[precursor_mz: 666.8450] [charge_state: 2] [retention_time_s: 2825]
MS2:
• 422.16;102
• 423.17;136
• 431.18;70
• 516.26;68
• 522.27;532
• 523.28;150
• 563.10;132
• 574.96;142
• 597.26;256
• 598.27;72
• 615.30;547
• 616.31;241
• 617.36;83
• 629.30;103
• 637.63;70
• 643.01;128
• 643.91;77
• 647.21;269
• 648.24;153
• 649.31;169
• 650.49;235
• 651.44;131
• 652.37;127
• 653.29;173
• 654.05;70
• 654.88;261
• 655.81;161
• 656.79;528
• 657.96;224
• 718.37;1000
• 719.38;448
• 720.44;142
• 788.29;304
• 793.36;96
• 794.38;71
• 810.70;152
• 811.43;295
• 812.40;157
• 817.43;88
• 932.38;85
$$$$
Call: LASEDVPVPYSR
Chance of being right: 90%
Modifications: none; Formula: C59H93N15O20; Explained intensity: 51%
Peak labels: 718.37 y6; 615.30 b6; 522.27 y4; 719.38 y6 13C; 811.43 b8; 597.26 b6-H2O; 616.31 b6 13C; 812.40 b8 13C; 523.28 y4 13C; 574.96 y10 2+; 793.36 b8-H2O; 817.43 y7; 932.38 y8; 598.27 b6-H2O 13C; 516.26 b5

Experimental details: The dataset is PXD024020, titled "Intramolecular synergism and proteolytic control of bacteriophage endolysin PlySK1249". Species listed for the study: Streptococcus agalactiae FSL S3-026 and Streptococcus dysgalactiae subsp. equisimilis SK1249. For digestion, trypsin was used. Fragment m/z values are accurate only to about 0.5.